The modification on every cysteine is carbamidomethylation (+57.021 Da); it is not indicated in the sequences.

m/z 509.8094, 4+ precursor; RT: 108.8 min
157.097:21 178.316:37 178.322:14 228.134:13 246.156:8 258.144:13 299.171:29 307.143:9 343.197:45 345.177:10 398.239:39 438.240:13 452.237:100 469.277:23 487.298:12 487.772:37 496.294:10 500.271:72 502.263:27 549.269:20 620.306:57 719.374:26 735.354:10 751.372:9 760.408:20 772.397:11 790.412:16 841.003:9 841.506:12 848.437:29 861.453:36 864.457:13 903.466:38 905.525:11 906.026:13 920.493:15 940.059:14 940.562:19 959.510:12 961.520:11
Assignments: 398.239 = z7^2+, 299.171 = y5^2+, 940.562 = c18^2+ 13C, 940.059 = c18^2+, 906.026 = z17^2+ 13C, 228.134 = z6^3+, 841.506 = z16^2+ 13C, 905.525 = z17^2+, 496.294 = y4, 841.003 = z16^2+
Candidate peptides:
1. LPELAHGVLVVPITTALHR | 0.90
Modifications: none; Formula: C94H158N26O24; Precursor error: +7.0 ppm; Backbone bonds with an ion: 7 of 18; Order not shown by the fragments: L1-P2, L4-P12, A16-H18

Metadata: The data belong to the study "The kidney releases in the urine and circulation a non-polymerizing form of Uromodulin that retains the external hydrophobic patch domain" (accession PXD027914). Experimental condition: organism: Homo sapiens; method: Orbitrap Fusion Lumos, trypsin digest, EThcD. Protease: trypsin. Note that fragmentation was by EThcD.